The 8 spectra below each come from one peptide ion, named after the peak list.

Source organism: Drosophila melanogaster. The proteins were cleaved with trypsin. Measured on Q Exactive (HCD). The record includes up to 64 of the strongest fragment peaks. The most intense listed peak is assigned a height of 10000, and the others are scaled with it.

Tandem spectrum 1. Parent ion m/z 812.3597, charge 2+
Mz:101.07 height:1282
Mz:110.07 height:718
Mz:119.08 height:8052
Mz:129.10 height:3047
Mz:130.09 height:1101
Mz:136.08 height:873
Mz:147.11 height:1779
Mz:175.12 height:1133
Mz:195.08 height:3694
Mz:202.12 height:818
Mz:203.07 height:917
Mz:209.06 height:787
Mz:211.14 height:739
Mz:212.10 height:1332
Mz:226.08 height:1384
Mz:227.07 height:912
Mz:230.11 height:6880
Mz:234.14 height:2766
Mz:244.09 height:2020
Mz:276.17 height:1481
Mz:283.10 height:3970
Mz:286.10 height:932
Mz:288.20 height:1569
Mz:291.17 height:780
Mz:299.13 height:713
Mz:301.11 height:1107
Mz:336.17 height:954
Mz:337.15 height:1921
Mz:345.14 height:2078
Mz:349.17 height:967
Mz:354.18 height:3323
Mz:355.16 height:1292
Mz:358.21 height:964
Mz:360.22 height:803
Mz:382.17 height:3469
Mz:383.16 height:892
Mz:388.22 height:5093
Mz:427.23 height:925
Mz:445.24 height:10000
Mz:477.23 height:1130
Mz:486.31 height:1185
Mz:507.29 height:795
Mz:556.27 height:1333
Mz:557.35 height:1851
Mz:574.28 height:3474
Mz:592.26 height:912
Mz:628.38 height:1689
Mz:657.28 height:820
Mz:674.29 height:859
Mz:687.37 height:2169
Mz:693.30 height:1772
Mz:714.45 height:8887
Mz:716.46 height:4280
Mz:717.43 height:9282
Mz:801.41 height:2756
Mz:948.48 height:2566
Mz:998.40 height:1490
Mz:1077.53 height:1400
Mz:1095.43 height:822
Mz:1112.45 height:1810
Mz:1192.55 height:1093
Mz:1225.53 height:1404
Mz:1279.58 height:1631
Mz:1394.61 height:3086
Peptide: TQDSDEFNLEGPGSK (99%)
Calculated monoisotopic mass: 1622.7060 Da; Intensity explained: 41%; Protein: Pre-mRNA-splicing factor CWC22 homolog (ncm, Q9VJ87); Location: 1108-1122
Fragment assignments: 147.11 [y1], 234.14 [y2], 291.17 [y3], 388.22 [y4], 445.24 [y5], 574.28 [y6], 687.37 [y7], 801.41 [y8], 948.48 [y9], 1077.53 [y10], 1192.55 [y11], 1279.58 [y12], 1394.61 [y13], 230.11 [b2], 345.14 [b3], 129.10 [y1-H2O], 130.09 [y1-NH3], 427.23 [y5-H2O], 556.27 [y6-H2O], 212.10 [b2-H2O], 202.12 [a2], 299.13 [int(GPGS)], 101.07 [Imm-Q]

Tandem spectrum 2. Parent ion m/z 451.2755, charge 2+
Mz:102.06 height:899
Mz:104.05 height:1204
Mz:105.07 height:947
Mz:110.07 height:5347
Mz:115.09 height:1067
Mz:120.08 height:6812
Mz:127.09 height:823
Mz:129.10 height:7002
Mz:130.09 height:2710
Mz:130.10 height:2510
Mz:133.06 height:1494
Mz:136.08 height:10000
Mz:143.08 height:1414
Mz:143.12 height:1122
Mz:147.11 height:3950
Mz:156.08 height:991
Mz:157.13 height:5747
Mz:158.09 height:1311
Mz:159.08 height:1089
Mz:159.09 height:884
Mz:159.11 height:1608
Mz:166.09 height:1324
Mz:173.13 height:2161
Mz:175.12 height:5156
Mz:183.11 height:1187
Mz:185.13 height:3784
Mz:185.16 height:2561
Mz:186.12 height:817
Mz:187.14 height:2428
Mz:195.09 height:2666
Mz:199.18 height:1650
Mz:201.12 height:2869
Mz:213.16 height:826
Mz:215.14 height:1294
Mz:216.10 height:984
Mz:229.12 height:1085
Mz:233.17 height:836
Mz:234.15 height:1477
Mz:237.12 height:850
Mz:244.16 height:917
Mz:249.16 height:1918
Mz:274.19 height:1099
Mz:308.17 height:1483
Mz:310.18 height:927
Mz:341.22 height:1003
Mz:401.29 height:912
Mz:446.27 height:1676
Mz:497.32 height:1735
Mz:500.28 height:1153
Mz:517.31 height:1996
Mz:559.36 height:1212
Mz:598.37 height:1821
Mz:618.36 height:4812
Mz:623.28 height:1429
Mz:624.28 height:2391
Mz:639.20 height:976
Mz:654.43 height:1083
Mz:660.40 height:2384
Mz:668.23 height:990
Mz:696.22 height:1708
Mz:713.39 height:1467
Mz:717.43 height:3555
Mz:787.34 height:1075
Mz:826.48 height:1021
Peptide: ALVTSVGVR (99%)
Calculated monoisotopic mass: 900.5393 Da; Intensity explained: 21%
Fragment assignments: 175.12 [y1], 274.19 [y2], 517.31 [y5], 618.36 [y6], 717.43 [y7], 185.13 [b2], 158.09 [y1-NH3], 500.28 [y5-NH3], 157.13 [a2]

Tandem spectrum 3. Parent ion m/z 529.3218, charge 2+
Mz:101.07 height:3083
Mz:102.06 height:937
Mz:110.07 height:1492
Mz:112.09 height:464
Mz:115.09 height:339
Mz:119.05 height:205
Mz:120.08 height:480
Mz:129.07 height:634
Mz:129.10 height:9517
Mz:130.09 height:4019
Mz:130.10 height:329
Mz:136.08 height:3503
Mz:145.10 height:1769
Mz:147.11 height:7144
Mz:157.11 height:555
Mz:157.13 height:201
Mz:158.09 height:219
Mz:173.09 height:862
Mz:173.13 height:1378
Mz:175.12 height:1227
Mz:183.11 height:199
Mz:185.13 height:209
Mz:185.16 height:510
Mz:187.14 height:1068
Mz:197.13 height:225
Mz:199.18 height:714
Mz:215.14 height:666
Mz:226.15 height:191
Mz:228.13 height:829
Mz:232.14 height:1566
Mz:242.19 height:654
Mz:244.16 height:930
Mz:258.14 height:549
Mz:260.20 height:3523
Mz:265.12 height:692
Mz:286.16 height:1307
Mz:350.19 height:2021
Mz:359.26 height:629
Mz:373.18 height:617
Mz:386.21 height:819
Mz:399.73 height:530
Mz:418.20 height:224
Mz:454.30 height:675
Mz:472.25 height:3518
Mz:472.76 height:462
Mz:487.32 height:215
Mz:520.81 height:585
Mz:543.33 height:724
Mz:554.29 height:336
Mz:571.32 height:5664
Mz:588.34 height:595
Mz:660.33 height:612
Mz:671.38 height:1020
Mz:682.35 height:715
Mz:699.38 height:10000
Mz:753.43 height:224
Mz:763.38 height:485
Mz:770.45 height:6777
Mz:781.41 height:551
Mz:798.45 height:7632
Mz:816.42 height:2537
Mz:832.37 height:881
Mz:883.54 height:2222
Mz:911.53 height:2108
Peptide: RSEVVQVIK (99%)
Calculated monoisotopic mass: 1056.6291 Da; Intensity explained: 73%; Protein: Coiled-coil domain-containing protein 86 (Dmel\CG14210, Q9VWF8); Location: 105-113
Fragment assignments: 147.11 [y1], 260.20 [y2], 359.26 [y3], 487.32 [y4], 244.16 [y4^2], 373.18 [b3], 472.25 [b4], 571.32 [b5], 286.16 [b5^2], 699.38 [b6], 350.19 [b6^2], 798.45 [b7], 399.73 [b7^2], 911.53 [b8], 129.10 [y1-H2O], 130.09 [y1-NH3], 242.19 [y2-H2O], 554.29 [b5-NH3], 682.35 [b6-NH3], 781.41 [b7-NH3], 671.38 [a6], 770.45 [a7], 883.54 [a8], 520.81 [precursor-NH3^2], 228.13 [int(VQ)], 101.07 [Imm-Q], 102.06 [Imm-E], 112.09 [Imm-R-NH3]

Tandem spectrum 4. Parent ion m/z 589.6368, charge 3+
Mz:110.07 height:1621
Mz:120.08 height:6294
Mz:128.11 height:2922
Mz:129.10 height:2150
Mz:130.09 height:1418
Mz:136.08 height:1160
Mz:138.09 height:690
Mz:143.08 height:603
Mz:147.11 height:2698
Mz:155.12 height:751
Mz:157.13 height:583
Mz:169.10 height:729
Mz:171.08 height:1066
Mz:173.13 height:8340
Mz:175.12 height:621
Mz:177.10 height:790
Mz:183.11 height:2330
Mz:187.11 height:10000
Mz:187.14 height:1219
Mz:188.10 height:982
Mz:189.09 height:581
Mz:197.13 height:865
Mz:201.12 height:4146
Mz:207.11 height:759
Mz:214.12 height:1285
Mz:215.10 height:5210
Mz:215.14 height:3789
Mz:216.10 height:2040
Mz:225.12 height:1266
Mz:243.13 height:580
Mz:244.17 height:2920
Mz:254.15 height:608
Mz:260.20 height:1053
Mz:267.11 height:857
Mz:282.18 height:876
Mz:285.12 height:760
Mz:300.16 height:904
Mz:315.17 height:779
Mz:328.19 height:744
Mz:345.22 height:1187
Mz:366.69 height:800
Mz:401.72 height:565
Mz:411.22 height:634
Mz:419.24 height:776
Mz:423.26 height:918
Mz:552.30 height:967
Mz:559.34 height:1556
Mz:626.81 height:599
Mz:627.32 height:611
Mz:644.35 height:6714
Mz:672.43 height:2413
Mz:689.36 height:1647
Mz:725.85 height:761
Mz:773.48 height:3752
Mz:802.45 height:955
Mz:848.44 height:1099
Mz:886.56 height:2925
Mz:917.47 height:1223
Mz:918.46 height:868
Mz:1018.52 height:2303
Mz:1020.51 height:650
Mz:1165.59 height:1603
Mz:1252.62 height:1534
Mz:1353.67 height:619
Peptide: VTVNTSFTDLHEYLK (99%)
Calculated monoisotopic mass: 1765.8887 Da; Intensity explained: 40%; Protein: Coatomer subunit beta (betaCOP, P45437); Location: 863-877
Fragment assignments: 147.11 [y1], 260.20 [y2], 423.26 [y3], 552.30 [y4], 689.36 [y5], 401.72 [y6^2], 917.47 [y7], 1018.52 [y8], 1165.59 [y9], 1252.62 [y10], 626.81 [y10^2], 1353.67 [y11], 201.12 [b2], 129.10 [y1-H2O], 130.09 [y1-NH3], 725.85 [y12-NH3^2], 183.11 [b2-H2O], 282.18 [b3-H2O], 173.13 [a2], 315.17 [int(TVN)], 110.07 [Imm-H], 120.08 [Imm-F], 136.08 [Imm-Y]

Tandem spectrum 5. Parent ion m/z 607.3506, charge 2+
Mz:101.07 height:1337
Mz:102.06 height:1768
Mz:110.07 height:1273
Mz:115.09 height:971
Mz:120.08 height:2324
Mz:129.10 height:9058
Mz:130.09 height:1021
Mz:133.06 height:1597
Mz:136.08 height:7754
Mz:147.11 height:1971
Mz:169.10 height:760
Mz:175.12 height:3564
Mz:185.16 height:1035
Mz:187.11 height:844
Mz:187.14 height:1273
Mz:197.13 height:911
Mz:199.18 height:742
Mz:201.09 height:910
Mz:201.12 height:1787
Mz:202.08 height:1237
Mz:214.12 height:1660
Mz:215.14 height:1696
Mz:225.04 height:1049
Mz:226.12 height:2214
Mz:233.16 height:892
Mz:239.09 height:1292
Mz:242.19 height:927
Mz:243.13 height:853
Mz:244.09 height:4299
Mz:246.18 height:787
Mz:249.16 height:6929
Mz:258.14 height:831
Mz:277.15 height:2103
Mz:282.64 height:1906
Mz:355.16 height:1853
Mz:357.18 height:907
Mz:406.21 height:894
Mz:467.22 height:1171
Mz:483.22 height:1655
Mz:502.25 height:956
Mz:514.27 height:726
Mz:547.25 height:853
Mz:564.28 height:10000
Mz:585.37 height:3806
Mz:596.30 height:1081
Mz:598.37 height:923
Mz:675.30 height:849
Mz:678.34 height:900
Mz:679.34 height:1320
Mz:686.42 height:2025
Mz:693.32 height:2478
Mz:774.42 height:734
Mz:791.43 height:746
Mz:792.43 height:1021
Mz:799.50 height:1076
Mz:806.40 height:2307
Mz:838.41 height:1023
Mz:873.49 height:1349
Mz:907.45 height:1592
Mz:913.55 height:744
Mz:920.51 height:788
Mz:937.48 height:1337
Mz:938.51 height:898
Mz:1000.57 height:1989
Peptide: VNSNLTPLISR (90%)
Calculated monoisotopic mass: 1212.6826 Da; Intensity explained: 13%
Fragment assignments: 175.12 [y1], 585.37 [y5], 686.42 [y6], 799.50 [y7], 913.55 [y8], 1000.57 [y9], 214.12 [b2]

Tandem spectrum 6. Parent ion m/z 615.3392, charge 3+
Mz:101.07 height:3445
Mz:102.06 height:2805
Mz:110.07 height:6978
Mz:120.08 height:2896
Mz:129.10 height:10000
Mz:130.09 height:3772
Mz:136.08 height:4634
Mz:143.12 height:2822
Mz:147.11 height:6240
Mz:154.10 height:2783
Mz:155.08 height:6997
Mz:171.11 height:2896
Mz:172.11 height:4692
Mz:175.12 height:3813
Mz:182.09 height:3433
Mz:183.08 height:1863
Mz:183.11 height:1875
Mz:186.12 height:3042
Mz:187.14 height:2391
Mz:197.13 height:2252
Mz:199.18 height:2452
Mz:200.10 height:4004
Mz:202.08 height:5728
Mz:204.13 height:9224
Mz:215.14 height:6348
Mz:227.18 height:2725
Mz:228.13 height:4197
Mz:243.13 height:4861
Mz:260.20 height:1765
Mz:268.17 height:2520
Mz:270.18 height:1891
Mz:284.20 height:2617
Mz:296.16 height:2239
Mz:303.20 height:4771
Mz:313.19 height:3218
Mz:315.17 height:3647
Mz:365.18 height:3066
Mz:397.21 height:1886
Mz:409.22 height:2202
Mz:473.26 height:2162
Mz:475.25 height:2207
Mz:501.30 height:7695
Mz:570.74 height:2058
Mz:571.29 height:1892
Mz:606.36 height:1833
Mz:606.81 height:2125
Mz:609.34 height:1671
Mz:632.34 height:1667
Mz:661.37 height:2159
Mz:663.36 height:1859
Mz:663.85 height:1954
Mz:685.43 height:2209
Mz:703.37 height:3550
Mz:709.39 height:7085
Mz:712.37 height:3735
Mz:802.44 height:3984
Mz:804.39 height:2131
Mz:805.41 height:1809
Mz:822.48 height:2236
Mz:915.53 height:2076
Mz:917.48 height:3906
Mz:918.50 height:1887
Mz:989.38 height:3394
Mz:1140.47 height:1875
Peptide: QALNPGLEQAHALPTVGK (99%)
Calculated monoisotopic mass: 1842.9952 Da; Intensity explained: 63%; Protein: RE53401p (Dmel\CG1142, Q8STI6); Location: 134-151
Fragment assignments: 147.11 [y1], 204.13 [y2], 303.20 [y3], 501.30 [y5], 685.43 [y7], 822.48 [y8], 709.39 [y14^2], 200.10 [b2], 313.19 [b3], 129.10 [y1-H2O], 130.09 [y1-NH3], 186.12 [y2-H2O], 182.09 [b2-H2O], 183.08 [b2-NH3], 296.16 [b3-NH3], 409.22 [b4-H2O], 571.29 [b11-H2O^2], 606.81 [b12-H2O^2], 663.36 [b13-H2O^2], 663.85 [b13-NH3^2], 712.37 [b14-NH3^2], 101.07 [a1], 172.11 [a2], 609.34 [precursor-H2O^3], 143.12 [int(GL-CO)], 155.08 [int(PG)], 171.11 [int(GL)], 215.14 [int(LE-CO)], 228.13 [int(LN)], 243.13 [int(LE)], 268.17 [int(PGL)], 397.21 [int(PGLE)], 102.06 [Imm-E], 110.07 [Imm-H]

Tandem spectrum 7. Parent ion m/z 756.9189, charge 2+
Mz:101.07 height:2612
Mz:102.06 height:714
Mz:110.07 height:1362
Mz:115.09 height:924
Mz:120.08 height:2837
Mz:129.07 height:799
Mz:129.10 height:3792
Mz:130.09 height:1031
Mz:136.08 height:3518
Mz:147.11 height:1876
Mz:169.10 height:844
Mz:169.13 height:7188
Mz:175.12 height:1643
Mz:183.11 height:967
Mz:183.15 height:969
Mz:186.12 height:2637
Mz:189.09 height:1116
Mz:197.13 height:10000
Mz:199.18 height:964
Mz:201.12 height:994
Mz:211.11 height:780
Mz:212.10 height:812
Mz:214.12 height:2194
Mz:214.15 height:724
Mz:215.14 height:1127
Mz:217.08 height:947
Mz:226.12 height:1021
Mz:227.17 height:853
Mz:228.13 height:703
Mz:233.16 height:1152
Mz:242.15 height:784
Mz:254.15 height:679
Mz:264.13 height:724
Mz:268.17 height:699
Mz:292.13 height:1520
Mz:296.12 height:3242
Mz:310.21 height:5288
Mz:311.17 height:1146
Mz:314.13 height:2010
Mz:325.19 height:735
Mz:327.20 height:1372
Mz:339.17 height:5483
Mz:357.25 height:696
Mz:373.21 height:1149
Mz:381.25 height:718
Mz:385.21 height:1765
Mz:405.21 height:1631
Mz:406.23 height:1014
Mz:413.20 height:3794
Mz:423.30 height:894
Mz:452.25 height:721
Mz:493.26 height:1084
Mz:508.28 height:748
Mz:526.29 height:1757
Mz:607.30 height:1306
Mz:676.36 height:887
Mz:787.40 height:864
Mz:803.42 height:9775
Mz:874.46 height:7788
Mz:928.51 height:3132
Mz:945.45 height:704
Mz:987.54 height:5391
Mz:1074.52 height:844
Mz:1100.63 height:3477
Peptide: DTPVIIAPVNSTSAK (99%)
Calculated monoisotopic mass: 1511.8195 Da; Intensity explained: 47%; Protein: Probable arginine--tRNA ligase, cytoplasmic (ArgRS, Q9VXN4); Location: 100-114
Fragment assignments: 147.11 [y1], 406.23 [y4], 493.26 [y5], 607.30 [y6], 803.42 [y8], 874.46 [y9], 987.54 [y10], 1100.63 [y11], 217.08 [b2], 314.13 [b3], 413.20 [b4], 526.29 [b5], 129.10 [y1-H2O], 130.09 [y1-NH3], 201.12 [y2-NH3], 296.12 [b3-H2O], 508.28 [b5-H2O], 189.09 [a2], 385.21 [a4], 268.17 [int(APV)], 310.21 [int(PVI)], 311.17 [int(PVN)], 381.25 [int(IAPV)], 423.30 [int(PVII)]

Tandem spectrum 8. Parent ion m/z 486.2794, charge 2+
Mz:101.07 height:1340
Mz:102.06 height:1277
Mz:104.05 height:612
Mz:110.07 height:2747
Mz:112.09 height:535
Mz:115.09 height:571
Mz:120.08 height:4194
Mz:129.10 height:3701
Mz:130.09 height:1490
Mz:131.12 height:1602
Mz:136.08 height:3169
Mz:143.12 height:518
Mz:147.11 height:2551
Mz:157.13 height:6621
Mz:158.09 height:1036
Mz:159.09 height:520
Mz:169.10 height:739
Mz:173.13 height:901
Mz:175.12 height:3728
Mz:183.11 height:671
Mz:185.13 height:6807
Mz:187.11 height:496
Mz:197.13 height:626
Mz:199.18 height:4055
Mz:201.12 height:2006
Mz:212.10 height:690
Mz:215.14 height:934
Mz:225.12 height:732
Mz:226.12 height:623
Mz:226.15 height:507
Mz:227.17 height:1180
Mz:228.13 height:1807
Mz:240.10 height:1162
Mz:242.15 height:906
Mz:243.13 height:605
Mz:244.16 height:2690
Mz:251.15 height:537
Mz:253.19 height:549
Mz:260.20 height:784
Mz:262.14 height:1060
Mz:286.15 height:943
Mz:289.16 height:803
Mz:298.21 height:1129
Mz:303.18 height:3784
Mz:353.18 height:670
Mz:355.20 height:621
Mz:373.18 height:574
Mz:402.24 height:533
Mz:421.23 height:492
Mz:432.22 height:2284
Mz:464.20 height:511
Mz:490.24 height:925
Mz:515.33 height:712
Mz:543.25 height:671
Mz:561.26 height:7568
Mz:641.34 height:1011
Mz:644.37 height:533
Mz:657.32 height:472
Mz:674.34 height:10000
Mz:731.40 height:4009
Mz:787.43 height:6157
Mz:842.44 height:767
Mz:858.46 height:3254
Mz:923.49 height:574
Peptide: LAIIEEQR (99%)
Calculated monoisotopic mass: 970.5447 Da; Intensity explained: 54%; Protein: Arginine and glutamate-rich protein 1 (Arglu1, Q9VL63); Location: 240-247
Fragment assignments: 175.12 [y1], 303.18 [y2], 432.22 [y3], 561.26 [y4], 674.34 [y5], 787.43 [y6], 858.46 [y7], 185.13 [b2], 298.21 [b3], 158.09 [y1-NH3], 286.15 [y2-NH3], 543.25 [y4-H2O], 657.32 [y5-NH3], 157.13 [a2], 199.18 [int(II-CO)], 227.17 [int(II)], 101.07 [Imm-Q], 102.06 [Imm-E], 112.09 [Imm-R-NH3]